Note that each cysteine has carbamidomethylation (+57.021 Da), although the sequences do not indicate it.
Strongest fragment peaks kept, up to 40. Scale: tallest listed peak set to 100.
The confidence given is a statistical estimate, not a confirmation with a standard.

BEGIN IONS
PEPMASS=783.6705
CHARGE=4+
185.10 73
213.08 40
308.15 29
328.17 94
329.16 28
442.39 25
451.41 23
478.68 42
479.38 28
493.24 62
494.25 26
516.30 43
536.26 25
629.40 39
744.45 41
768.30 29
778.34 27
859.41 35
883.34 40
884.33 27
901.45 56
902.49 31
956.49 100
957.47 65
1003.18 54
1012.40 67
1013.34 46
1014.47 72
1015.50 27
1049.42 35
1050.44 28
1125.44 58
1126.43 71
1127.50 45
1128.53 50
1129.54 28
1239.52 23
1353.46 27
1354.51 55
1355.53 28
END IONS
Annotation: no ion series assigned
Proposed sequence: no confident match
Observed mass: 3130.653 Da

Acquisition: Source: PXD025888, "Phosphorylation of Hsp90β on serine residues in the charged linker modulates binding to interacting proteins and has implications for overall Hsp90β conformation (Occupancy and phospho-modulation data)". Source species: Homo sapiens. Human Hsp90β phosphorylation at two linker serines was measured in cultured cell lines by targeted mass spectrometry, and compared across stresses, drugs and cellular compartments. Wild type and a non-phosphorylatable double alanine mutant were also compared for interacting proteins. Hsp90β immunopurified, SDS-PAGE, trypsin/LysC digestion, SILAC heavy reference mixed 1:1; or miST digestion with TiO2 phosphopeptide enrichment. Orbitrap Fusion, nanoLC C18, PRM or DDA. Measurements were performed with Orbitrap Fusion as the instrument. Fragment masses are of low resolution, good to about 0.5 m/z.